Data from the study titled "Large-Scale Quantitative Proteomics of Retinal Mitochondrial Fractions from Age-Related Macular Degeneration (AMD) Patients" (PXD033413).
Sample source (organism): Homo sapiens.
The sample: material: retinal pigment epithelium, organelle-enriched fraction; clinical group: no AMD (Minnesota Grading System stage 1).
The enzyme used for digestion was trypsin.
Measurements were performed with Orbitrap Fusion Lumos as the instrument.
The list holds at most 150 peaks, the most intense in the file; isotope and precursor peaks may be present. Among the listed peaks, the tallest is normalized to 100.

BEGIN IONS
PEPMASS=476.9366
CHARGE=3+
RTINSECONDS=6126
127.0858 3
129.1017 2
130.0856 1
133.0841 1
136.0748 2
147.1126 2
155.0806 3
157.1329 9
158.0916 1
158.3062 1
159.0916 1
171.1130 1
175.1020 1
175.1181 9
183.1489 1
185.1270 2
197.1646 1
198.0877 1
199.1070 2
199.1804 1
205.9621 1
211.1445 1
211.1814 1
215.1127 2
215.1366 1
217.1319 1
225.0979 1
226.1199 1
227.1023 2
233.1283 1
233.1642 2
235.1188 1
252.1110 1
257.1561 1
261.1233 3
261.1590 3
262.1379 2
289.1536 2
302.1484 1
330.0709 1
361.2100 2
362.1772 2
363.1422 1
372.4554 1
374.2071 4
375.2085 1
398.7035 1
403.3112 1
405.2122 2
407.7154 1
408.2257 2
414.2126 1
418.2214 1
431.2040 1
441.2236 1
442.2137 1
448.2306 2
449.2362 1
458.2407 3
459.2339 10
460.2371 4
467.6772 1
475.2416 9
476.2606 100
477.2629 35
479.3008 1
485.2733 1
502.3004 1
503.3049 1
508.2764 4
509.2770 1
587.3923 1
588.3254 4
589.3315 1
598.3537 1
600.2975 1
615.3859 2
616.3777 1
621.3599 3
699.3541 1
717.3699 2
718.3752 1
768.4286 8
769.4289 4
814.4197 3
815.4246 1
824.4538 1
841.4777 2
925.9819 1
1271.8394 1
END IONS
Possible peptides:
  KLPYLPELGWGR | 99%
PTMs: none | Molecular formula: C69H105N17O16 | Theoretical neutral mass: 1427.7925 Da | Bonds covered: 7 of 11 | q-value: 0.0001 | Protein match: Chloride channel protein 2 (CLCN2, P51788) | Residues: 561-572 | Taxon: Homo sapiens
Interpreted peaks: 136.0748 (Imm-Y), 158.0916 (y1-NH3), 159.0916 (Imm-W), 175.1181 (y1), 215.1127 (y2-NH3), 374.2071 (int(LPY)), 375.2085 (int(LPY) M+1), 398.7035 (y7-H2O++), 407.7154 (y7++), 414.2126 (int(LGWG)), 418.2214 (y3), 475.2416 (y4), 485.2733 (b4-NH3), 502.3004 (b4), 503.3049 (b4 M+1), 587.3923 (a5), 588.3254 (y5), 589.3315 (y5 M+1), 598.3537 (b5-NH3), 615.3859 (b5), 699.3541 (y6-H2O), 717.3699 (y6), 718.3752 (y6 M+1), 814.4197 (y7), 815.4246 (y7 M+1), 824.4538 (b7-NH3), 841.4777 (b7)
Further peaks fit a co-eluting peptide: AIFLFVDK (2+), giving 147.1126 (y1), 185.1270 (b2), 262.1379 (y2), 361.2100 (y3), 508.2764 (y4), 621.3599 (y5), 768.4286 (y6)